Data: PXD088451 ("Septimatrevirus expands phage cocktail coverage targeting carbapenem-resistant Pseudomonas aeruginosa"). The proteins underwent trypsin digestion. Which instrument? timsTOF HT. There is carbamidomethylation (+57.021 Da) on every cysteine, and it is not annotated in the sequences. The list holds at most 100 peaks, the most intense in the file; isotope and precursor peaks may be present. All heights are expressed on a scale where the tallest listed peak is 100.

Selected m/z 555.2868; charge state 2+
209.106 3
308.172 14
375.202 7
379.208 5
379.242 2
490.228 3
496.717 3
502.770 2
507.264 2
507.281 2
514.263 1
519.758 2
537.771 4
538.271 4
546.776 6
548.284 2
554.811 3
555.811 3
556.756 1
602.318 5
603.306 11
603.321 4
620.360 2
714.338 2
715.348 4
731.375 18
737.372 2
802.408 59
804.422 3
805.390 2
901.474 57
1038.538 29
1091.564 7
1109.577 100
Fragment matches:
  375.202 y3 +AER
  490.228 y4 +D
  603.306 y5 +L
  731.375 y6 +Q
  802.408 y7 +A
  901.474 y8 +V
  1038.538 y9 +H
  209.106 b2 +AH
  308.172 b3 +V
  379.208 b4 +A
  507.264 b5 +Q
  620.360 b6 +L
  714.338 y6-NH3
  546.776 parent-NH3++
  1109.577 parent
Suggested sequence: AHVAQLDAER [almost certain, 99%]
PTMs: none; Precursor mass error: -3.1 ppm; Intensity explained: 85%; Backbone bonds with an ion: 7 of 9; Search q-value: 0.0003; Measured neutral mass: 1108.559 Da